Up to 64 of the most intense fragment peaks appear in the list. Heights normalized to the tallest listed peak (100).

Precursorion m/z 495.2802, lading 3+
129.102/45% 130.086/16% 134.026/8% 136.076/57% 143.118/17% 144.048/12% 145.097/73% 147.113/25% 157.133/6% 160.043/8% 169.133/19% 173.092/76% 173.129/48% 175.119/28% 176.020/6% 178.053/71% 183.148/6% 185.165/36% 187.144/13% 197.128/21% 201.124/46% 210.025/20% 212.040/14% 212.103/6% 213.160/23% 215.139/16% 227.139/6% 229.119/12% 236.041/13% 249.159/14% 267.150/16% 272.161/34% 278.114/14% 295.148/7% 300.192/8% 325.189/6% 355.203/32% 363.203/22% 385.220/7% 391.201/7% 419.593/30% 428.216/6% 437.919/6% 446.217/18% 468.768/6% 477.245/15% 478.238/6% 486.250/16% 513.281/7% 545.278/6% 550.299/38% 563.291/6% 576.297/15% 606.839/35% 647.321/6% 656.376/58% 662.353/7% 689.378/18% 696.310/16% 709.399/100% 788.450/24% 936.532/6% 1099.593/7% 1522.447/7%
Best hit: TAVIYGGIPVQTHK
Confidence: 99%
Other contenders: none in contention
Mods: none; Theoretical neutral mass: 1482.8195 Da; Intensity explained: 55%; Bonds covered: 9 of 13; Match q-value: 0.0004; From protein: RNA helicase (uap56, Q55CR6); Neutral mass: 1482.819 Da
Ion assignments:
129.102/45%(y1-H2O) 130.086/16%(y1-NH3) 134.026/8%(n/a) 136.076/57%(immonium Y) 143.118/17%(n/a) 144.048/12%(n/a) 145.097/73%(a2) 147.113/25%(y1) 157.133/6%(n/a) 160.043/8%(n/a) 169.133/19%(internal-PV-CO) 173.092/76%(b2) 173.129/48%(n/a) 175.119/28%(n/a) 176.020/6%(n/a) 178.053/71%(n/a) 183.148/6%(n/a) 185.165/36%(internal-VI-CO) 187.144/13%(n/a) 197.128/21%(internal-PV) 201.124/46%(n/a) 210.025/20%(n/a) 212.040/14%(n/a) 212.103/6%(n/a) 213.160/23%(internal-VI) 215.139/16%(n/a) 227.139/6%(n/a) 229.119/12%(n/a) 236.041/13%(n/a) 249.159/14%(n/a) 267.150/16%(n/a) 272.161/34%(b3) 278.114/14%(internal-YGG) 295.148/7%(n/a) 300.192/8%(n/a) 325.189/6%(internal-PVQ) 355.203/32%(y6++) 363.203/22%(n/a) 385.220/7%(y3) 391.201/7%(internal-IYGG) 419.593/30%(n/a) 428.216/6%(n/a) 437.919/6%(y12+++) 446.217/18%(n/a) 468.768/6%(y9++) 477.245/15%(n/a) 478.238/6%(n/a) 486.250/16%(n/a) 513.281/7%(y4) 545.278/6%(n/a) 550.299/38%(y10++) 563.291/6%(internal-PVQTH) 576.297/15%(n/a) 606.839/35%(y11++) 647.321/6%(n/a) 656.376/58%(y12++) 662.353/7%(b7) 689.378/18%(n/a) 696.310/16%(n/a) 709.399/100%(y6) 788.450/24%(n/a) 936.532/6%(y9) 1099.593/7%(n/a) 1522.447/7%(n/a)

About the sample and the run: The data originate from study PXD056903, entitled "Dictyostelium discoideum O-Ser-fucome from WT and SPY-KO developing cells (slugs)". Species: Dictyostelium discoideum. Sample details: strain: AX3; genotype: wild type; treatment: immunoprecipitation with anti-O-Ser-fucose antibody; extract: anti-FOS immunoprecipitate. The sample was digested using trypsin. MS2 spectra: HCD, acquired on Q Exactive Plus.